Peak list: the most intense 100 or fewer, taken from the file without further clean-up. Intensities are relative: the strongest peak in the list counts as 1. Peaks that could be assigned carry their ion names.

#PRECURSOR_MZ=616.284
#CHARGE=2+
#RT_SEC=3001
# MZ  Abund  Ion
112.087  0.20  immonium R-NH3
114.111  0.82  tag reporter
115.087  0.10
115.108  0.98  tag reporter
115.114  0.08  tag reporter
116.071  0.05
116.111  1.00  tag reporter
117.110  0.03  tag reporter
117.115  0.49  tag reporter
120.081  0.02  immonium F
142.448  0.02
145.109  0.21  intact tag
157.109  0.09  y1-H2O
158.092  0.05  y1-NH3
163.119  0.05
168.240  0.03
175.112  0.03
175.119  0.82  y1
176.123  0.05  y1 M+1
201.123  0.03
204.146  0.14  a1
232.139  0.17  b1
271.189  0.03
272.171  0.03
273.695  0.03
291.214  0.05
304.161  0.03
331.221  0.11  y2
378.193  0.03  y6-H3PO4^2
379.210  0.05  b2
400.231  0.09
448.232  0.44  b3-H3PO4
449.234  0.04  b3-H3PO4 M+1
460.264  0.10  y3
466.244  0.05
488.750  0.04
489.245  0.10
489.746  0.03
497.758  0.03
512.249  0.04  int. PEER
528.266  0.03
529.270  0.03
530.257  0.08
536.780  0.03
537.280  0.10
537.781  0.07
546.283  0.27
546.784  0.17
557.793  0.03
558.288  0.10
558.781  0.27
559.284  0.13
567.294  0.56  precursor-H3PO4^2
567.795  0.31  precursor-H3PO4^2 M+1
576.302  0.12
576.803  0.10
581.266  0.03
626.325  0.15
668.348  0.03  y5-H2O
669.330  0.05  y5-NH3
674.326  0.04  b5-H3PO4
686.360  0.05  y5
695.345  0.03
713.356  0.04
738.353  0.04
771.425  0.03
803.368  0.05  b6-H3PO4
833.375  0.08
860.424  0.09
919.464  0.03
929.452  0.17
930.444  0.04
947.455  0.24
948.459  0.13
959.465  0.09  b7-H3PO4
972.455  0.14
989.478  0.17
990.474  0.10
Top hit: (itraq4)-SFS(ph)PEERR (0.99)
Bonds covered: 6 of 7 | From protein: Tight junction protein 2 (Tjp2, Q9Z0U1) | Location: 393-400 | Protein's organism: Mus musculus | Neutral mass: 1230.553 Da

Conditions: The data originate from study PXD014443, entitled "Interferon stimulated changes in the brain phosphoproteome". Sample species: Mus musculus. Sample details: material: primary astrocytes; extract: singly phosphorylated peptides; fraction: 2. The digestion used trypsin. Run on Q Exactive.